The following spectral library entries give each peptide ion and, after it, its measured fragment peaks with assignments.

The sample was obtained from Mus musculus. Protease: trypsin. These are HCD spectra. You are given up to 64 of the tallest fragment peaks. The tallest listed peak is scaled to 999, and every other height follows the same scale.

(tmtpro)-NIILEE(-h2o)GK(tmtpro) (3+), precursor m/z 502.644
166.086	13	?
169.061	13	int E(-h2o)G
199.071	17	?
199.180	15	?
215.139	76	int LE-28
217.082	40	?
226.118	70	?
230.170	37	?
233.180	16	?
241.082	39	int EE(-h2o)
243.134	72	int LE
254.114	11	?
254.674	12	y2^2
259.092	14	?
297.119	20	?
305.214	122	whole tag
323.216	26	?
324.188	17	?
342.721	12	?
343.223	12	?
365.706	42	y4-18^2
372.177	11	?
374.712	41	y4^2
388.288	170	?
391.263	12	a1
419.257	320	b1
422.249	18	y5-18^2
431.254	32	y5^2
451.320	122	y1
452.283	34	?
461.755	22	?
470.762	16	?
472.282	29	?
490.331	62	y2-18
504.347	133	a2
508.342	63	y2
531.338	40	?
532.312	11	?
532.342	999	b2
564.404	25	?
565.367	22	?
591.379	17	?
601.363	12	y3-18
617.431	47	a3
618.372	12	?
619.374	342	y3
622.388	82	?
644.424	31	?
645.426	647	b3
647.367	13	?
720.421	22	?
730.405	158	y4-18
731.391	62	y4-17
747.414	17	?
748.416	358	y4
750.484	45	?
758.510	150	b4
769.425	17	?
770.426	25	?
825.478	33	?
833.508	18	?
843.490	117	y5-18
861.500	163	y5
887.552	26	b5
Match confidence: 0.90

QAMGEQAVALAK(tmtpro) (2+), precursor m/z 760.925
154.097	33	?
155.082	94	?
159.092	65	?
172.108	87	a2
175.119	53	?
182.092	87	b2-18
187.071	140	int GE
200.103	184	b2
230.170	61	?
233.180	40	?
240.098	66	int EQ-18
246.156	75	?
258.108	36	int EQ
271.140	34	?
299.171	46	int QAV
305.214	55	whole tag
311.135	40	?
314.117	176	b3-17
315.130	129	int GEQ
318.112	149	int MGE
331.143	71	b3
371.138	110	b4-17
386.167	112	int GEQA
389.149	36	int AMGE
419.258	39	?
446.170	80	int MGEQ
451.320	514	y1
472.185	47	?
499.197	91	b5-18
500.181	98	b5-17
517.207	104	b5
522.357	738	y2
556.272	38	?
560.278	52	?
616.276	33	?
627.255	72	b6-18
628.240	60	b6-17
635.441	567	y3
645.263	37	b6
687.312	44	?
698.292	68	b7-18
699.276	298	b7-17
706.478	999	y4
716.300	52	b7
723.400	35	?
751.921	98	precursor-18^2
797.360	45	b8-18
798.347	37	b8-17
805.546	403	y5
876.582	299	y6
886.409	39	b9
981.481	35	b10-18
987.619	59	y7-17
1001.488	36	?
1004.642	103	y7
1007.490	70	?
1094.520	53	?
1133.680	33	y8
1190.705	107	y9
1346.708	33	?
1359.721	106	?
1362.729	40	?
1363.739	60	?
1365.736	62	?
Match confidence: 0.99

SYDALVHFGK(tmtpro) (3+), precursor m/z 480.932
120.081	20	immonium F
136.076	255	immonium Y
159.077	23	int DA-28
160.076	41	?
166.061	16	?
178.087	103	?
185.129	11	int AL
187.072	40	int DA
209.140	17	int VH-28
220.108	13	?
223.108	999	a2
237.135	58	int VH
251.103	80	b2
255.134	14	?
257.140	31	int HF-28
279.098	31	int YD
285.135	55	int HF
300.156	115	int DAL
350.135	11	int YDA
350.219	18	int LVH
366.130	47	b3
379.730	15	?
384.204	15	int VHF
396.238	10	?
396.738	274	y4^2
399.224	22	int DALV
421.257	18	int ALVH
430.765	65	?
446.273	53	y5^2
451.321	48	y1
502.816	32	y6^2
507.340	16	?
508.295	28	?
508.342	303	y2
536.284	74	?
538.334	83	y7^2
568.325	12	?
586.842	19	y8-18^2
595.847	246	y8^2
654.408	16	?
655.361	18	?
655.410	383	y3
677.379	21	y9^2
683.352	45	?
792.470	190	y4
891.539	21	y5
1029.551	10	?
1030.551	23	?
1033.562	14	?
1035.569	13	?
Match confidence: 0.99

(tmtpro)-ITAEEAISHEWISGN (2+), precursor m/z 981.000
136.076	45	?
159.092	45	immonium W
179.093	29	?
197.103	69	int SH-28
225.098	84	int SH
230.170	34	?
267.109	63	int HE
272.176	41	?
277.115	56	y3
305.215	71	whole tag
316.129	36	int EW
354.141	120	int SHE
390.304	51	a1
418.299	207	b1
424.738	49	?
451.320	30	?
453.189	45	int HEW
460.257	31	?
512.226	26	?
519.347	62	b2
540.219	55	int SHEW
560.314	43	?
576.277	58	y5
590.383	79	b3
614.846	27	?
619.839	202	b9-18^2
628.844	91	b9^2
653.303	46	?
679.367	156	?
684.361	73	b10-18^2
693.365	999	b10^2
719.426	191	b4
721.876	51	?
764.411	97	?
772.409	187	?
777.399	30	b11-18^2
781.423	31	?
786.405	322	b11^2
808.383	35	?
842.380	73	y7
842.947	291	b12^2
848.470	286	b5
877.458	66	b13-18^2
886.464	51	b13^2
891.515	34	a6
905.967	29	b14-18^2
910.465	124	?
914.975	29	b14^2
918.503	32	?
919.507	491	b6
929.407	86	y8
968.435	31	?
971.994	43	precursor-18^2
972.490	119	precursor-17^2
1032.590	455	b7
1101.612	163	b8-18
1119.622	332	b8
1238.668	31	b9-18
1385.726	64	b10
1415.642	26	?
1782.827	29	?
1800.856	73	?
1801.833	63	?
1804.856	34	?
Match confidence: 0.99